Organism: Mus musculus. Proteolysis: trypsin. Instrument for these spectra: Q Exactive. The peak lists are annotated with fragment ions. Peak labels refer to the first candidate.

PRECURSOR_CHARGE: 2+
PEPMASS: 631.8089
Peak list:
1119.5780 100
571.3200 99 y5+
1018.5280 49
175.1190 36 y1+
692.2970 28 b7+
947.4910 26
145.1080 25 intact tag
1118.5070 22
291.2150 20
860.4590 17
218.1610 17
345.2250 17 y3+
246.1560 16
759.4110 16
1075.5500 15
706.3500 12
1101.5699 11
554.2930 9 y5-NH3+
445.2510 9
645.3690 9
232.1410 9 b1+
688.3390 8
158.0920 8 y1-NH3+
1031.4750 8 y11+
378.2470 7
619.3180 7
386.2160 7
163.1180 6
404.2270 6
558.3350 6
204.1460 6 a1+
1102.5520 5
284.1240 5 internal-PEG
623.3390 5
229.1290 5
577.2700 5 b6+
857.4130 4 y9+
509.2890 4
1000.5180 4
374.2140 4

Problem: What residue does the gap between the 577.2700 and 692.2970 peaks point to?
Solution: Measured gap 115.0270 versus residue mass 115.0269: a match to aspartate (D).

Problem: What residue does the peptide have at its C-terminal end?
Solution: R = arginine.

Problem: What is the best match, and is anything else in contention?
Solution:
1. (+144.10)-SSSGGGDPEGLR, probability 0.99

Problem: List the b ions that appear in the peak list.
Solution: b1, b6 and b7.